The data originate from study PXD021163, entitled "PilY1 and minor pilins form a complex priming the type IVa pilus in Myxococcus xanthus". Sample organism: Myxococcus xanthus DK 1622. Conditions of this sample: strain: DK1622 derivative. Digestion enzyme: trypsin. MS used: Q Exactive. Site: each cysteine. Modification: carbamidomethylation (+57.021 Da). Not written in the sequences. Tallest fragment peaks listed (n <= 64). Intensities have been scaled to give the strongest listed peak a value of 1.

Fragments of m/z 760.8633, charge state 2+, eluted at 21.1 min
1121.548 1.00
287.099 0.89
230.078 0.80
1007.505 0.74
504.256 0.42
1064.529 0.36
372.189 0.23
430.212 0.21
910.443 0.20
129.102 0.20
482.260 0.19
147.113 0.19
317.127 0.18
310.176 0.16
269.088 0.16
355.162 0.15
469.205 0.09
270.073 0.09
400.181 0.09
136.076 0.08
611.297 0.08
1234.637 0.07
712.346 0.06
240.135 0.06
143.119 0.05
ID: NDGLGGPPTTEATYK
Confidence: confident
Modified residues: none
Error: -2.2 ppm
Cleavages seen: 10 of 14
Source protein: Transporter (MXAN_3744, Q1D5Z7)
Organism: Myxococcus xanthus
Order not shown by the fragments: N1-D2, P7-T9, A12-T13
Ions assigned: 147.11 (y1+) | 310.18 (y2+) | 482.26 (y4+) | 611.30 (y5+) | 712.35 (y6+) | 1007.51 (y9+) | 504.26 (y9++) | 1064.53 (y10+) | 1121.55 (y11+) | 1234.64 (y12+) | 230.08 (b2+) | 287.10 (b3+) | 400.18 (b4+) | 129.10 (y1-H2O+) | 269.09 (b3-H2O+) | 270.07 (b3-NH3+) | 372.19 (a4+) | 136.08 (imm Y)